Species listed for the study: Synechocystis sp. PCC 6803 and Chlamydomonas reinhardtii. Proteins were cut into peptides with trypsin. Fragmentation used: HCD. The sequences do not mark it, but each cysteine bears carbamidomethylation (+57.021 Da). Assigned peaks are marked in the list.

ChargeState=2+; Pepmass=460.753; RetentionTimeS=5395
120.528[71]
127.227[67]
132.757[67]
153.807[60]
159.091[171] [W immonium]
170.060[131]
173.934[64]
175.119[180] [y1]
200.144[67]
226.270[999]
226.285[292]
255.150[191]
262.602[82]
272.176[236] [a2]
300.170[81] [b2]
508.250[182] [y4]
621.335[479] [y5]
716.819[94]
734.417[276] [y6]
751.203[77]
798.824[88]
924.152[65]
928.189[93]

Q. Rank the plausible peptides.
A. WLLAFDR (prob. 98%)

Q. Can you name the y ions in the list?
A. y1, y4, y5 and y6.

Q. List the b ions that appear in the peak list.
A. b2.

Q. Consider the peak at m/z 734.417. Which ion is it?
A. m/z: 734.417 | Ion: y6 | Description: the last 6 residues (LLAFDR), charge 1+

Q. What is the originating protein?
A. 1,4-alpha-glucan branching enzyme (CHLRE_06g270100v5, A0A2K3DNA7, Chlamydomonas reinhardtii), residues 720 to 726.